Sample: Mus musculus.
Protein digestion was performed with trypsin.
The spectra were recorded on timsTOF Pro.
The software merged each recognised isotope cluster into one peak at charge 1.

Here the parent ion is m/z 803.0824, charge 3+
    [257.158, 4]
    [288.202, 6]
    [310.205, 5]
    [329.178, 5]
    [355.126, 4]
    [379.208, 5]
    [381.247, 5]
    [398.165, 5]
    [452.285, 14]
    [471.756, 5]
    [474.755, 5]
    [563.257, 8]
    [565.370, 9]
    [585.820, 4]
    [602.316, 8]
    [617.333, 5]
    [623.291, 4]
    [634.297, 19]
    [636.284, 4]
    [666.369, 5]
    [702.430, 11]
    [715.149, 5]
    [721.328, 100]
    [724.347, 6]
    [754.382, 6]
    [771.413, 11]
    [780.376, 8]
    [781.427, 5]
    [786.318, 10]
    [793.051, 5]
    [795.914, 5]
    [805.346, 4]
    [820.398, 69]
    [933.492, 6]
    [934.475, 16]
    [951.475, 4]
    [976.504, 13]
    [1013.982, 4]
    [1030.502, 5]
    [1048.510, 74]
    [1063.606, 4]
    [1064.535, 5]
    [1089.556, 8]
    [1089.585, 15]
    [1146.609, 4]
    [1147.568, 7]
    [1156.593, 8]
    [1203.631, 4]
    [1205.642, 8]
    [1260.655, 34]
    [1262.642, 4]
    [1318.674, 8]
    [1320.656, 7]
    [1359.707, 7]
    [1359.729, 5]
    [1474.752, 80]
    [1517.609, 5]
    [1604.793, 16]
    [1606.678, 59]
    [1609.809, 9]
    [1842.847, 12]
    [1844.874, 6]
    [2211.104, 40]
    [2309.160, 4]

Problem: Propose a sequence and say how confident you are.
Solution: {"PVIAAIHGGC(cam)IGGGVDLVSAC(cam)DIR": "99%"}

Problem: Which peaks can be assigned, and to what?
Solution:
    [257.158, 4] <?>
    [288.202, 6] <y2>
    [310.205, 5] <?>
    [329.178, 5] <?>
    [355.126, 4] <?>
    [379.208, 5] <internal-AIHG>
    [381.247, 5] <b4>
    [398.165, 5] <?>
    [452.285, 14] <b5>
    [471.756, 5] <?>
    [474.755, 5] <?>
    [563.257, 8] <y4>
    [565.370, 9] <b6>
    [585.820, 4] <?>
    [602.316, 8] <b13²⁺>
    [617.333, 5] <?>
    [623.291, 4] <?>
    [634.297, 19] <y5>
    [636.284, 4] <?>
    [666.369, 5] <?>
    [702.430, 11] <b7>
    [715.149, 5] <?>
    [721.328, 100] <y6>
    [724.347, 6] <?>
    [754.382, 6] <?>
    [771.413, 11] <?>
    [780.376, 8] <?>
    [781.427, 5] <?>
    [786.318, 10] <?>
    [793.051, 5] <?>
    [795.914, 5] <?>
    [805.346, 4] <?>
    [820.398, 69] <y7>
    [933.492, 6] <y8>
    [934.475, 16] <?>
    [951.475, 4] <?>
    [976.504, 13] <b10>
    [1013.982, 4] <y20²⁺>
    [1030.502, 5] <y9-H2O>
    [1048.510, 74] <y9>
    [1063.606, 4] <?>
    [1064.535, 5] <?>
    [1089.556, 8] <?>
    [1089.585, 15] <b11>
    [1146.609, 4] <b12>
    [1147.568, 7] <y10>
    [1156.593, 8] <?>
    [1203.631, 4] <b13>
    [1205.642, 8] <?>
    [1260.655, 34] <b14>
    [1262.642, 4] <?>
    [1318.674, 8] <?>
    [1320.656, 7] <?>
    [1359.707, 7] <?>
    [1359.729, 5] <b15>
    [1474.752, 80] <b16>
    [1517.609, 5] <?>
    [1604.793, 16] <?>
    [1606.678, 59] <?>
    [1609.809, 9] <?>
    [1842.847, 12] <y18>
    [1844.874, 6] <?>
    [2211.104, 40] <y22>
    [2309.160, 4] <?>